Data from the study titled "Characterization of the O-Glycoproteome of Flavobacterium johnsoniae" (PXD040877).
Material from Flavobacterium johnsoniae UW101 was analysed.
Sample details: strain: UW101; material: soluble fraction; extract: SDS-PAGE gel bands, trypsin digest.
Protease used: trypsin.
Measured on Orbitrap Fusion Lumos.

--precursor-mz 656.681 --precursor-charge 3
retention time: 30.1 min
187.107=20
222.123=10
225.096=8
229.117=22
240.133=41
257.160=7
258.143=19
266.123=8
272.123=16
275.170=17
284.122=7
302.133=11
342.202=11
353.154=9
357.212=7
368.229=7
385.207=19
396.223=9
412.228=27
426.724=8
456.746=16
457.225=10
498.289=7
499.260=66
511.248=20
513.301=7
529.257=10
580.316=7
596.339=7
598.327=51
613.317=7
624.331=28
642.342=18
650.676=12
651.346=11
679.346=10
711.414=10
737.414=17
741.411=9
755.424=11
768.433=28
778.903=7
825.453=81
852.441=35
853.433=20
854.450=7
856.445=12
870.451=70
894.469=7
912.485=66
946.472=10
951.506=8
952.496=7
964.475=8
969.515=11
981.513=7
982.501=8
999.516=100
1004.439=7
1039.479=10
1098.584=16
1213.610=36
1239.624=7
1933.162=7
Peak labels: 275.170 (y2) | 412.228 (y3) | 499.260 (y4) | 598.327 (y5) | 711.414 (y6) | 768.433 (y7) | 825.453 (y8) | 912.485 (y9) | 456.746 (y9^2+) | 999.516 (y10) | 1098.584 (y11) | 1213.610 (y12) | 258.143 (b2) | 529.257 (b5) | 642.342 (b6) | 755.424 (b7) | 870.451 (b8) | 969.515 (b9) | 778.903 (b16^2+) | 257.160 (y2-18) | 580.316 (y5-18) | 894.469 (y9-18) | 981.513 (y10-18) | 240.133 (b2-18) | 396.223 (b4-18) | 511.248 (b5-18) | 624.331 (b6-18) | 737.414 (b7-18) | 852.441 (b8-18) | 853.433 (b8-17) | 426.724 (b8-18^2+) | 951.506 (b9-18) | 952.496 (b9-17) | 1239.624 (b13-18) | 650.676 (precursor-18^3+) | 187.107 (VS internal) | 225.096 (SH internal) | 229.117 (DL internal) | 266.123 (HQ internal) | 272.123 (GVD internal) | 284.122 (DVS-18 internal) | 302.133 (DVS internal) | 342.202 (DLI internal) | 353.154 (SHQ internal) | 357.212 (GLVS internal) | 385.207 (GVDL internal) | 457.225 (DLID internal)
Rank 1: EKGVDLIDVSSGGLVSHQK 99%
Mods: none
Theoretical neutral mass: 1967.0324 Da
Explained intensity: 88%
Cleavages seen: 14 of 18
From protein: NADH:flavin oxidoreductase/NADH oxidase (Fjoh_1165, A5FKS1)
Location: 256-274
Organism: Flavobacterium johnsoniae
Precursor neutral mass: 1967.021 Da
Residues whose order the peaks leave open: E1-K2, G3-D5, Q18-K19